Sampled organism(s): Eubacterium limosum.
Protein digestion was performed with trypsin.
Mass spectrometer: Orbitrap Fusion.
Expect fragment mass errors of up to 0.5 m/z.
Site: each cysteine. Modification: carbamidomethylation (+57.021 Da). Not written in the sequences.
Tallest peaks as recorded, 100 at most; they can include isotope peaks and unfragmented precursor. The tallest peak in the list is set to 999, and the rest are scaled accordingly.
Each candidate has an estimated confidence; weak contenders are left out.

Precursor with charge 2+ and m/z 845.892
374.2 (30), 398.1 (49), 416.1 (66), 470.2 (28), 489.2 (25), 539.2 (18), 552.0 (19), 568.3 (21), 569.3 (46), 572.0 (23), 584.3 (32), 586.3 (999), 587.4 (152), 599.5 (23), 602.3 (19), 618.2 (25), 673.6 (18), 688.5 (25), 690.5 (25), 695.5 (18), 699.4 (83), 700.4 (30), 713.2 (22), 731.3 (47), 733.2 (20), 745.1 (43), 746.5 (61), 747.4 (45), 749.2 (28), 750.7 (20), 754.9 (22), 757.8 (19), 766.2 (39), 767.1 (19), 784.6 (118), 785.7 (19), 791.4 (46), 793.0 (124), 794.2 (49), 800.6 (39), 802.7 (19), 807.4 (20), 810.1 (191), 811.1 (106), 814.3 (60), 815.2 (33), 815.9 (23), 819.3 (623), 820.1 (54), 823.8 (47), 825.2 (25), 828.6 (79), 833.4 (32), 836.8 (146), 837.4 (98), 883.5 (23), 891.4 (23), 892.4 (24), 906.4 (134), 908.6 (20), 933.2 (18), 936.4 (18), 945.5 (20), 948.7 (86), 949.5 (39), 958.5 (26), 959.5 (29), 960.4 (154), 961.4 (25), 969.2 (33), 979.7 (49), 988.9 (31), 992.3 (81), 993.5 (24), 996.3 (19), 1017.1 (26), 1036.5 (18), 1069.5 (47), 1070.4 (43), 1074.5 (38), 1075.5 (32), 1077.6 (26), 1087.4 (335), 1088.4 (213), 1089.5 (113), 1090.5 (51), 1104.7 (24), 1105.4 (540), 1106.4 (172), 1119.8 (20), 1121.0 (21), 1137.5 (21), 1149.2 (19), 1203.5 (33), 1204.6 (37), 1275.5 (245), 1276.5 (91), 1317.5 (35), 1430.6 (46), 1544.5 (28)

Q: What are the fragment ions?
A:
374.2 y3
398.1 b5-18
416.1 b5
489.2 y4
568.3 y5-18
569.3 y5-17
584.3 b6-18
586.3 y5
587.4 y5 isotope
602.3 b6
699.4 y6
700.4 y6 isotope
713.2 b7-18
731.3 b7
800.6 y7
836.8 prec-18(2+)
891.4 b8
960.4 y8
961.4 y8 isotope
992.3 b9
993.5 b9 isotope
1087.4 b10-18
1088.4 b10-18 isotope
1089.5 y9
1090.5 y9 isotope
1105.4 b10
1106.4 b10 isotope
1275.5 y10
1276.5 y10 isotope
1317.5 b12
1430.6 b13

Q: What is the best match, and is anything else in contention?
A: DSGGVWECTIPDLNK
Probability correct: 0.99